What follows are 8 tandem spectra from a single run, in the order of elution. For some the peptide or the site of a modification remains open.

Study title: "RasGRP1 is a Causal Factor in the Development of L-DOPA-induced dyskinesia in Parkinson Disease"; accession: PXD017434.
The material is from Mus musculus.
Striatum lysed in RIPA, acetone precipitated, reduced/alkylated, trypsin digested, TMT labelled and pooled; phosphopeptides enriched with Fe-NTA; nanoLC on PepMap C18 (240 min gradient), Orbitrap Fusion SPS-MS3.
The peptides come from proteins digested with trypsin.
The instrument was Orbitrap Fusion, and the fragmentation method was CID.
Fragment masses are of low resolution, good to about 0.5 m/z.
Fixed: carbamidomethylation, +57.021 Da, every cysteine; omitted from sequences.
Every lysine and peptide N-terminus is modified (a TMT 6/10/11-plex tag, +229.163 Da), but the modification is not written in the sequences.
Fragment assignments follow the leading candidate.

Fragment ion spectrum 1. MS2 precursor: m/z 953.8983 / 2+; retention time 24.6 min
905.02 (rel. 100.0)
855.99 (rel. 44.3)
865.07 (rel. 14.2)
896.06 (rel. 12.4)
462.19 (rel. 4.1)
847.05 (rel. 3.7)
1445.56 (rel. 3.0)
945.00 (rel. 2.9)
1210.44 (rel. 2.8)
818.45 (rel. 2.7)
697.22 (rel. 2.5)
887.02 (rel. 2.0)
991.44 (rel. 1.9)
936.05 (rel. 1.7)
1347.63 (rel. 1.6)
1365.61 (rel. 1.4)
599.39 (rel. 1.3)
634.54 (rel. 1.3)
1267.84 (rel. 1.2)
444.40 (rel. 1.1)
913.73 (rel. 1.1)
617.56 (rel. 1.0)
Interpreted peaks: 462.19 y4, 818.45 y8, 1210.44 y11, 697.22 b4, 1445.56 b11, 599.39 b4-H3PO4, 991.44 b7-H3PO4, 1347.63 b11-H3PO4, 905.02 parent-H3PO4²⁺, 945.00 parent-H2O²⁺
Likeliest peptide: SGS[+79.9663]RPQS[+79.9663]PSGDAESR
Assignment confidence: 0.45
Other possibilities: S[+79.9663]GSRPQS[+79.9663]PSGDAESR - 0.40
Positional isomers that this scan does not fully resolve.
Source protein: Kelch repeat and BTB domain-containing protein 11 (Kbtbd11, Q8BNW9) | Taxon: Mus musculus

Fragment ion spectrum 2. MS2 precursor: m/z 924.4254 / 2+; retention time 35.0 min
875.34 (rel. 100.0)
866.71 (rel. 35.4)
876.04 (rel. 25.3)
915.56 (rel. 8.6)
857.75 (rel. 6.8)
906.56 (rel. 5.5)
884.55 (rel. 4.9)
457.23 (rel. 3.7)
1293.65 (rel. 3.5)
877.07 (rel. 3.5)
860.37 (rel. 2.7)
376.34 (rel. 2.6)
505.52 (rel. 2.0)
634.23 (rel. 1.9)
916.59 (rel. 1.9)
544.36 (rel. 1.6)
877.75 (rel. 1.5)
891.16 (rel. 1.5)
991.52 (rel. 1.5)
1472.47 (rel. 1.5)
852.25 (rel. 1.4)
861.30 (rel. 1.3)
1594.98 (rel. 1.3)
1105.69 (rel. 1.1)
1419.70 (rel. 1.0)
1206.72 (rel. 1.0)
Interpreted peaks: 376.34 y1, 505.52 y2, 1293.65 y9, 860.37 y5-NH3, 1419.70 y11-H3PO4, 457.23 b3-H3PO4, 544.36 b4-H3PO4, 875.34 parent-H3PO4²⁺, 915.56 parent-H2O²⁺, 861.30 y5-NH3 iso1
Likeliest peptide: TGS[+79.9663]STNNNEEEK
Assignment confidence: 0.70
Other possibilities: T[+79.9663]GSSTNNNEEEK - 0.20; TGSS[+79.9663]TNNNEEEK - 0.05
Positional isomers that this scan does not fully resolve.
Source protein: Gamma-aminobutyric acid type B receptor subunit 1 (Gabbr1, Q9WV18) | Taxon: Mus musculus

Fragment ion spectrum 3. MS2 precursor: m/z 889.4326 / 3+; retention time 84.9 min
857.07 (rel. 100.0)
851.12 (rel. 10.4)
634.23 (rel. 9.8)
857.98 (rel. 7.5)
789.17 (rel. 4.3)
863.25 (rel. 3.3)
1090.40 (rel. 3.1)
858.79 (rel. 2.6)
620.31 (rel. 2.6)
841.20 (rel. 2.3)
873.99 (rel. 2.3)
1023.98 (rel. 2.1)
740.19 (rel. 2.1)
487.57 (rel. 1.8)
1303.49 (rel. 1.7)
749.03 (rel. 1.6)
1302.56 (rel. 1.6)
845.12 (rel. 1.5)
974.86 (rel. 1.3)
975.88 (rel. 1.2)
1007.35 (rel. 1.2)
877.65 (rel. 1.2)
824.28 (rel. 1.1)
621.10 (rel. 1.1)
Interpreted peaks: 620.31 y6, 1090.40 y10, 1302.56 y12, 789.17 b12²⁺, 1023.98 b16²⁺, 634.23 b10-H3PO4²⁺, 740.19 b12-H3PO4²⁺, 873.99 b14-H3PO4²⁺, 857.07 parent-H3PO4³⁺
Likeliest peptide: ILVSSSRPQS[+79.9663]PDHMSDASISSR
Assignment confidence: 0.60
Other possibilities: ILVSSS[+79.9663]RPQSPDHMSDASISSR - 0.10; ILVS[+79.9663]SSRPQSPDHMSDASISSR - 0.10; ILVSS[+79.9663]SRPQSPDHMSDASISSR - 0.10
Positional isomers that this scan does not fully resolve.
Source protein: Capping protein inhibiting regulator of actin like (Cracdl, E9Q3M9) | Taxon: Mus musculus

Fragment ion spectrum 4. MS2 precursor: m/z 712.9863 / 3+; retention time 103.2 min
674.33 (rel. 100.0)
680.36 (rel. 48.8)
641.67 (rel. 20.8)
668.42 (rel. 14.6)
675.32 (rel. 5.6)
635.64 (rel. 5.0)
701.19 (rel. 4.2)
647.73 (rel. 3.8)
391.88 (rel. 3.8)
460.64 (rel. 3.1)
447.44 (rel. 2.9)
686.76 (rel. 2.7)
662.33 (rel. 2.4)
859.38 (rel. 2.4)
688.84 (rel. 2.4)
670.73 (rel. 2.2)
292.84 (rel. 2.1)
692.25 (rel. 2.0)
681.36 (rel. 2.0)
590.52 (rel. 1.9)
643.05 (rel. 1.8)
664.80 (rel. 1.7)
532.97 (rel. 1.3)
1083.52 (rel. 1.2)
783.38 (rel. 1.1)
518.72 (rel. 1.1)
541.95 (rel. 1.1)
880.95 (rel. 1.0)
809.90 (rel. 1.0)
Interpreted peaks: 447.44 y2, 292.84 y3²⁺, 391.88 y5²⁺, 674.33 y10²⁺, 668.42 y4-NH3, 859.38 b5-H3PO4, 680.36 parent-H3PO4³⁺
Likeliest peptide: FYYSS[+79.9663]GSSS[+79.9663]PTHAK
Assignment confidence: 0.30
Other possibilities: FYYS[+79.9663]SGSSS[+79.9663]PTHAK - 0.15; FYY[+79.9663]SSGSSS[+79.9663]PTHAK - 0.10; FY[+79.9663]YSSGSSS[+79.9663]PTHAK - 0.10
Positional isomers that this scan does not fully resolve.

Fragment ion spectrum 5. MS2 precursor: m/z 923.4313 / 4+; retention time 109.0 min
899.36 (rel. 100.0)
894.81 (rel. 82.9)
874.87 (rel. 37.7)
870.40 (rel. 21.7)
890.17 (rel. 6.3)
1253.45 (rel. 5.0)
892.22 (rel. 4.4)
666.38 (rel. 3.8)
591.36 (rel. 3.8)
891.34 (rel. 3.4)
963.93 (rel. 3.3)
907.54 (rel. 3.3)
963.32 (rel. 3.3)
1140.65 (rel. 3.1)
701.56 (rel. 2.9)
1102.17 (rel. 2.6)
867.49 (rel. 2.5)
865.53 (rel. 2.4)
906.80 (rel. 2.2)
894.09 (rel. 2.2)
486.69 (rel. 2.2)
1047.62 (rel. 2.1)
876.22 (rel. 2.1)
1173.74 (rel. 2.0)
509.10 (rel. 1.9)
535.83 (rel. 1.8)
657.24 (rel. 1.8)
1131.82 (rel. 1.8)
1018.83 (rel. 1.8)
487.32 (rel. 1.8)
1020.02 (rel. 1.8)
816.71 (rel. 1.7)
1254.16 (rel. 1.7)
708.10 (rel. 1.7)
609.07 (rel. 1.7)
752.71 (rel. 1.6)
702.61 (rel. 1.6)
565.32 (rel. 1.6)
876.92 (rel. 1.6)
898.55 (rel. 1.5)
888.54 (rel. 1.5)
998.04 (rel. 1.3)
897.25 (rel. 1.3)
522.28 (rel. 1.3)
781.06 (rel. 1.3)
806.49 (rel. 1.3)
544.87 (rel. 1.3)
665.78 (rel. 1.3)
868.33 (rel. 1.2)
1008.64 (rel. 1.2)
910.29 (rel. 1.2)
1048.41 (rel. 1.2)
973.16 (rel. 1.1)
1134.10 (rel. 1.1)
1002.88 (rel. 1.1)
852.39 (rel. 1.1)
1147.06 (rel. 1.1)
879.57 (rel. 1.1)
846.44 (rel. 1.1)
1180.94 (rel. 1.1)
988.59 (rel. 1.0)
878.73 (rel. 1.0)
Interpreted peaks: 701.56 b10²⁺, 876.22 y7-NH3, 1047.62 b28-H3PO4³⁺, 1102.17 b29-H3PO4³⁺, 899.36 parent-H3PO4⁴⁺
Likeliest peptide: KAEGATLSNAT[+79.9663]GAVESTSQAGDRGSVSS[+79.9663]YDR
Assignment confidence: 0.05
Other possibilities: KAEGATLSNAT[+79.9663]GAVESTS[+79.9663]QAGDRGSVSSYDR - 0.05; KAEGATLSNAT[+79.9663]GAVES[+79.9663]TSQAGDRGSVSSYDR - 0.05; KAEGATLSNATGAVES[+79.9663]TSQAGDRGSVSS[+79.9663]YDR - 0.05
Positional isomers that this scan does not fully resolve.

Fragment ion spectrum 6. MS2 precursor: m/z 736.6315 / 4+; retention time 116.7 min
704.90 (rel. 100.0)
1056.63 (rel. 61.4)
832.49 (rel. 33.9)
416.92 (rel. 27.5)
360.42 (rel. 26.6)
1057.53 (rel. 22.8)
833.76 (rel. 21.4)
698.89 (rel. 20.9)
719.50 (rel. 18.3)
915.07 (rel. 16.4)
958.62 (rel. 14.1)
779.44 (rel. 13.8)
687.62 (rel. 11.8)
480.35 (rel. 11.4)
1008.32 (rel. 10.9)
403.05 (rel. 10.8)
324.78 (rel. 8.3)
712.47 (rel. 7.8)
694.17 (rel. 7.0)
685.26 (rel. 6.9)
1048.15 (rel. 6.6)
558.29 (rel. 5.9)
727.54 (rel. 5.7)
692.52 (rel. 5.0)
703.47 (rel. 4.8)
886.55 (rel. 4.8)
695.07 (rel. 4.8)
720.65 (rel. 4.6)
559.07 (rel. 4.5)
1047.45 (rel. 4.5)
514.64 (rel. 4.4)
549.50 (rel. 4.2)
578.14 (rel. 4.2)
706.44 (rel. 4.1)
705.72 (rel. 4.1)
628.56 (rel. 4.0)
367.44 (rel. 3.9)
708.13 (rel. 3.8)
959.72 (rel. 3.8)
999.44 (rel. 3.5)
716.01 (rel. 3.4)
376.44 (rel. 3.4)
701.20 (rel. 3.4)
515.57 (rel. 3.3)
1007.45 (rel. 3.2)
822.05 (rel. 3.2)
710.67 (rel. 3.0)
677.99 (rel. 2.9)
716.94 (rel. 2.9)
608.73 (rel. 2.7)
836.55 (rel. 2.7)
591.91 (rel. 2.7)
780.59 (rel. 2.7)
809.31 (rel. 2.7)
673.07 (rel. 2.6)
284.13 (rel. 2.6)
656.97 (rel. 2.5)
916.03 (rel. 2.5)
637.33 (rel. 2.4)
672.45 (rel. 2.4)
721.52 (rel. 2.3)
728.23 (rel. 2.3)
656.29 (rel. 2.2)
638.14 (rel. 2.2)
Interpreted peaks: 779.44 y13²⁺, 886.55 y15²⁺, 915.07 y16²⁺, 958.62 y17²⁺, 1008.32 y18²⁺, 1056.63 y19²⁺, 704.90 y19³⁺, 480.35 b2, 324.78 b4²⁺, 719.50 b5, 360.42 b5²⁺, 832.49 b6, 416.92 b6²⁺, 698.89 y19-H2O³⁺, 720.65 b5 iso1
Likeliest peptide: HIPAALPVSGTLSSSNPDLLQS[+79.9663]HHR
Assignment confidence: 0.55
Other possibilities: HIPAALPVSGTLSSS[+79.9663]NPDLLQSHHR - 0.25; HIPAALPVSGTLS[+79.9663]SSNPDLLQSHHR - 0.10; HIPAALPVSGTLSS[+79.9663]SNPDLLQSHHR - 0.10
Positional isomers that this scan does not fully resolve.
Source protein: Rap guanine nucleotide exchange factor 2 (Rapgef2, Q8CHG7) | Taxon: Mus musculus

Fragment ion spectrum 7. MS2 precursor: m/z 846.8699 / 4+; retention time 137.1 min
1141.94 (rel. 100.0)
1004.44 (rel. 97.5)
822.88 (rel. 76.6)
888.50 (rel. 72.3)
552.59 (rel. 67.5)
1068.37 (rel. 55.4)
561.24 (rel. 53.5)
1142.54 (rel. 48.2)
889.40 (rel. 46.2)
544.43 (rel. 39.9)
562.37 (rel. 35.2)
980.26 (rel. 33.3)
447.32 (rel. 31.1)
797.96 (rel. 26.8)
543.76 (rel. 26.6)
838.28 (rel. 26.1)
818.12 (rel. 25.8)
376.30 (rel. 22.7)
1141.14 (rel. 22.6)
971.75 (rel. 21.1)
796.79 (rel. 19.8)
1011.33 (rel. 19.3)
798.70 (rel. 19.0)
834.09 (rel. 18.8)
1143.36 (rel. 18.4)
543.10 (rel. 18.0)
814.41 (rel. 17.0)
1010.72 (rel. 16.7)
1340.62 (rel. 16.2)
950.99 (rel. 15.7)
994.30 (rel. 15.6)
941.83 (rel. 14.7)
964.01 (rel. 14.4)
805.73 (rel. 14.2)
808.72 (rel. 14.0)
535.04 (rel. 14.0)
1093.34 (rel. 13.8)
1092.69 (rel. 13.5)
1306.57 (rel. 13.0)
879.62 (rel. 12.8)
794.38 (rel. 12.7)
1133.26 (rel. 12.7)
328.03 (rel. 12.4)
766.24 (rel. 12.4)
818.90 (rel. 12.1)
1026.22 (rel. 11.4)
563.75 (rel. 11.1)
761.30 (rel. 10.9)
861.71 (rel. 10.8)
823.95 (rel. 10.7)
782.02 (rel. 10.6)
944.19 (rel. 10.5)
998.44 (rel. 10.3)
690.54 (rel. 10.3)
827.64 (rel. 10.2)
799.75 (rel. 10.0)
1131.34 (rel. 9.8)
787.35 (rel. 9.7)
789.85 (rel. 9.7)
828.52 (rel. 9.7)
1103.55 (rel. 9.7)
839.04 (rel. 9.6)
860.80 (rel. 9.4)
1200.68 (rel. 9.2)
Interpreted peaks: 376.30 y1, 447.32 y2, 561.24 y3, 1103.55 y8, 552.59 y8²⁺, 690.54 b5, 888.50 b14²⁺, 1010.72 b16²⁺, 1068.37 b17²⁺, 1141.94 b18²⁺, 1092.69 b18-H3PO4²⁺, 1141.14 b19-H3PO4²⁺, 544.43 b3-H2O or y3-NH3
Likeliest peptide: M[+15.9949]GQAGSTIS[+79.9663]NS[+79.9663]HAQPFDFPDDSQNAK
Assignment confidence: 0.20
Other possibilities: M[+15.9949]GQAGS[+79.9663]TISNS[+79.9663]HAQPFDFPDDSQNAK - 0.20; M[+15.9949]GQAGS[+79.9663]TIS[+79.9663]NSHAQPFDFPDDSQNAK - 0.20; M[+15.9949]GQAGST[+79.9663]ISNS[+79.9663]HAQPFDFPDDSQNAK - 0.10
Positional isomers that this scan does not fully resolve.

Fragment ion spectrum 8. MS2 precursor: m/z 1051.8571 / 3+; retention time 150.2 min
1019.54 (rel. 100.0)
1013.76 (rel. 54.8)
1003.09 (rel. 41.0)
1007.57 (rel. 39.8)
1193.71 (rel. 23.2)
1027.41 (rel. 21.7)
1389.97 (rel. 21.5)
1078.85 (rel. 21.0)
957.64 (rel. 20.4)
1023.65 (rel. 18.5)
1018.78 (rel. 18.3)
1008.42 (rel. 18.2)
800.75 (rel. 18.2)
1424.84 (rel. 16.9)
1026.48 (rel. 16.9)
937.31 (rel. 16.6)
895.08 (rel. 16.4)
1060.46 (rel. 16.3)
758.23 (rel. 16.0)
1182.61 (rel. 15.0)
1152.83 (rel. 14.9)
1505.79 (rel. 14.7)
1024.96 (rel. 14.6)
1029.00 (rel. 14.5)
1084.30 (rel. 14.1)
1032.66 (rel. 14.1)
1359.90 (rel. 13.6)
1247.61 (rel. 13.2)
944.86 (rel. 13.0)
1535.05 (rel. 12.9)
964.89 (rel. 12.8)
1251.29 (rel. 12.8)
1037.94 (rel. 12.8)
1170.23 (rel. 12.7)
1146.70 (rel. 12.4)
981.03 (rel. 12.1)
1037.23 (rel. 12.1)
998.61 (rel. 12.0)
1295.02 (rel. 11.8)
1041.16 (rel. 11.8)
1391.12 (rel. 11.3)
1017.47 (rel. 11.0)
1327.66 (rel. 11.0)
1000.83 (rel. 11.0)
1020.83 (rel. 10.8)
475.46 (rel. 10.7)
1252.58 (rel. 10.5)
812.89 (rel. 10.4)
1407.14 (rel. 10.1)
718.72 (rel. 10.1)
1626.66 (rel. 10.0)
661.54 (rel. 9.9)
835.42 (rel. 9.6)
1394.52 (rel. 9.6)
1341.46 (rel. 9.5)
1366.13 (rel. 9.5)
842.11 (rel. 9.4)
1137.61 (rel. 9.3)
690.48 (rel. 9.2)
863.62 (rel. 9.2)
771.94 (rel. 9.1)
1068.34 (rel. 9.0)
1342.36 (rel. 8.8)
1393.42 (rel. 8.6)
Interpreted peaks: 475.46 y2, 661.54 y3, 863.62 y5, 1026.48 y6, 1193.71 y7, 1424.84 y10, 1013.76 y15²⁺, 758.23 b9²⁺, 981.03 b14²⁺, 1389.97 b20²⁺, 1182.61 y8-H3PO4, 1019.54 parent-H3PO4³⁺
Likeliest peptide: KVAELEEEQSQGSSS[+79.9663]YSDWVK
Assignment confidence: 0.65
Other possibilities: KVAELEEEQSQGSS[+79.9663]SYSDWVK - 0.15; KVAELEEEQSQGSSSYS[+79.9663]DWVK - 0.10
Positional isomers that this scan does not fully resolve.
Source protein: Microtubule-associated protein 1A (Map1a, Q9QYR6) | Taxon: Mus musculus